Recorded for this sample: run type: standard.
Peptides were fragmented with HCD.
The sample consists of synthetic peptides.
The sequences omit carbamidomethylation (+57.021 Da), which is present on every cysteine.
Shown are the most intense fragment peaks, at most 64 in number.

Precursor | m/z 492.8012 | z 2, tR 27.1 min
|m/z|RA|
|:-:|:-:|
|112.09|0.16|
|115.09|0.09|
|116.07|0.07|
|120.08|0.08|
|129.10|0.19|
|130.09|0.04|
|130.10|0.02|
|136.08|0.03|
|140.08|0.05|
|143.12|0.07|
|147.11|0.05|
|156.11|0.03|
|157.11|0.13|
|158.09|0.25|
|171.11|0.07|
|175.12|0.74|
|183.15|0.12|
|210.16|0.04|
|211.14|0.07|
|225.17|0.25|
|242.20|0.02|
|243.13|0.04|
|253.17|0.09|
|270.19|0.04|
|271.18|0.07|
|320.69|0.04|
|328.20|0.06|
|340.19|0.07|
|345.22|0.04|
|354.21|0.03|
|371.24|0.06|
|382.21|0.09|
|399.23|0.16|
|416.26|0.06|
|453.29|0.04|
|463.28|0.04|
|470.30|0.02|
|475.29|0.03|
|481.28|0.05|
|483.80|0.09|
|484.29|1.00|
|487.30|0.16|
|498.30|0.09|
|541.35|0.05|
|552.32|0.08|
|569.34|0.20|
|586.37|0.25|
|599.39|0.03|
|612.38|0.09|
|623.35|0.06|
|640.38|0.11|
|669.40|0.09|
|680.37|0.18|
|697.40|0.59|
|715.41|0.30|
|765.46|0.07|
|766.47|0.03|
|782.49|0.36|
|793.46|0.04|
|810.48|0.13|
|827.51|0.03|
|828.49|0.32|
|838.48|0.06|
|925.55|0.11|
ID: RLEVAAGLR
Match confidence: 0.99
Chemical formula: C42H77N15O12
Monoisotopic mass: 983.5876 Da
Precursor error: +0.2 ppm
Share of listed intensity explained: 79%
Bonds covered: 8 of 8
Residues whose order the peaks leave open: none
Fragment assignments: y1 175.12 | y3 345.22 | y4 416.26 | y5 487.30 | y6 586.37 | y7 715.41 | y8 828.49 | b2 270.19 | b3 399.23 | b4 498.30 | b5 569.34 | b6 640.38 | b6(2+) 320.69 | b7 697.40 | b8 810.48 | y1-H2O 157.11 | y1-NH3 158.09 | y2-NH3 271.18 | y3-NH3 328.20 | b2-NH3 253.17 | b3-NH3 382.21 | b4-NH3 481.28 | b5-NH3 552.32 | b6-NH3 623.35 | b7-NH3 680.37 | b8-NH3 793.46 | a2 242.20 | a3 371.24 | a6 612.38 | a7 669.40 | a8 782.49 | prec-H2O(2+) 483.80 | prec-NH3(2+) 484.29 | int(VA-CO) 143.12 | int(VA) 171.11 | int(LE) 243.13 | Imm-R-NH3 112.09